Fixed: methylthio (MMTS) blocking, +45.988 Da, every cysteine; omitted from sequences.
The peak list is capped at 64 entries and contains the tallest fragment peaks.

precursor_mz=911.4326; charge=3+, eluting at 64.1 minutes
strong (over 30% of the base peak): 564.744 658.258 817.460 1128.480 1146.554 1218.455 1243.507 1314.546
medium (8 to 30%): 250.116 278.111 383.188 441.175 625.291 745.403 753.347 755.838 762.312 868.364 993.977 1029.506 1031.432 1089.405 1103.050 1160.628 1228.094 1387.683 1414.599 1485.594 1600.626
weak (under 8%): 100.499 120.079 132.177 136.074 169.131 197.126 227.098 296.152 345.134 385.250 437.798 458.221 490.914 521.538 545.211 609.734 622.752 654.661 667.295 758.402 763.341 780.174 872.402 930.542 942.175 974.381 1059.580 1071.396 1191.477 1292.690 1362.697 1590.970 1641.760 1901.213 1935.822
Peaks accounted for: immonium F at 120.079, immonium Y at 136.074, a2 at 250.116, b2 at 278.111, b3 at 441.175, y7 at 745.403, y14 2+ at 758.402, y19 2+ at 1029.506, y20 2+ at 1103.050, y21 2+ at 1146.554, y22 2+ at 1228.094, y13 at 1387.683
Potential peptides: {"NYYSFASQQQKPEDSTIPSTELAK": 0.90}
Formula: C120H182N30O43
Precursor error: -7.9 ppm
Explained intensity: 21%
Protein match: 26S proteasome non-ATPase regulatory subunit 8 (Psmd8, Q9CX56)
Position in protein: 317-340
Taxon: Mus musculus
Neutral mass: 2731.276 Da

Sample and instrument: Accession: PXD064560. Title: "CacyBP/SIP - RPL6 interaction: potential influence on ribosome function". Source species: Mus musculus. NB2a cells transfected with 3xFLAG-CacyBP/SIP or empty vector; lysates immunoprecipitated on anti-FLAG M2 agarose, washed, and beads digested; nanoLC-MS/MS on Evosep One–Orbitrap Exploris 480 or nanoAcquity–Orbitrap Velos. Protein cleavage by trypsin.